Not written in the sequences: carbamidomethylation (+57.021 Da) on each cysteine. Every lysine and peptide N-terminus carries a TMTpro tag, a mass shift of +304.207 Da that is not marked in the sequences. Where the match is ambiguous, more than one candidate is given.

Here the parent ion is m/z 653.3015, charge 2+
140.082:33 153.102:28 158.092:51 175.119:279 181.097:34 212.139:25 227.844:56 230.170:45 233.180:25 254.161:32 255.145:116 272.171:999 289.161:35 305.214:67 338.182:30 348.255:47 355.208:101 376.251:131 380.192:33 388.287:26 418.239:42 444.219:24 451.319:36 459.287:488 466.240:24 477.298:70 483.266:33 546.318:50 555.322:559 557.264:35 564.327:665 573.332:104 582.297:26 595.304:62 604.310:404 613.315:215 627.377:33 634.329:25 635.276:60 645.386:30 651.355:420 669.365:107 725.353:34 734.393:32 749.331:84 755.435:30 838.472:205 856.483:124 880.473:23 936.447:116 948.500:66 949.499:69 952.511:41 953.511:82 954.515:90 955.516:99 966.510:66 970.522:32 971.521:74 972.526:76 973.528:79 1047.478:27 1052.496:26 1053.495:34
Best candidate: AT[Phospho]PAQT[Phospho]PR (99%)
Elemental formula: C43[13C]7H87N13[15N]2O21P2; Theoretical neutral mass: 1304.5852 Da; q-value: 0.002; Source protein: DNA replication licensing factor MCM4 (MCM4, P33991); Neutral mass: 1304.588 Da
Peaks accounted for: y1-17 (158.09), y1 (175.12), y2-18 (254.16), y2-17 (255.15), y2 (272.17), tag ion (305.21), a1 (348.26), y3-98 (355.21), b1 (376.25), b2-98 (459.29), y4-98 (483.27), b2 (557.26), precursor-98^2 (604.31), b4-98 (627.38), y6-98 (651.36), b4 (725.35), y6 (749.33), b5-98 (755.44), b6-98 (936.45)

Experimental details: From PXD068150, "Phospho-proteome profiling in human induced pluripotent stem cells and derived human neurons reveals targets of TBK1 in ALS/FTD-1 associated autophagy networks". This sample is of Homo sapiens origin. Conditions of this sample: method: TMTpro 18-plex, Orbitrap HCD MS2. Digest: trypsin. Fragmentation | HCD.